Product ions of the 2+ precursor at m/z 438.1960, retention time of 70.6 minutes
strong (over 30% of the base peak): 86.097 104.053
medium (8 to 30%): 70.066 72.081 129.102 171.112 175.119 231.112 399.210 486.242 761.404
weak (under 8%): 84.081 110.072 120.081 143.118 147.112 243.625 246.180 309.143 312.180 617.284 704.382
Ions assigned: {"y1 +R": 175.119, "y2 +H": 312.180, "y3 +S": 399.210, "y4 +S": 486.242, "y4^2": 243.625, "y5 +M": 617.284, "y5^2": 309.143, "a2": 231.112, "Imm-M": 104.053, "Imm-H": 110.072, "Imm-F": 120.081}
Interpretation: (pyro)-QFMSSHR
Certainty: 99%
PTMs: cyclisation to pyroglutamate on the N-terminus; Molecular formula: C37H54N12O11S; Precursor mass error: +2.1 ppm; Cleavages seen: 5 of 6; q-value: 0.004; Measured neutral mass: 874.377 Da; Residues whose order the peaks leave open: Q1-F2

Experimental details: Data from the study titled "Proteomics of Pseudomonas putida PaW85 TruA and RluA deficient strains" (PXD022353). Biological source: Pseudomonas putida KT2440. Experimental condition: strain: PaW85 (KT2440 isogenic); material: whole cells; genotype: rluA deletion; medium: M9 glucose + casamino acids; time: mid-log phase. The protease used was trypsin. The peptides were measured on LTQ Orbitrap XL.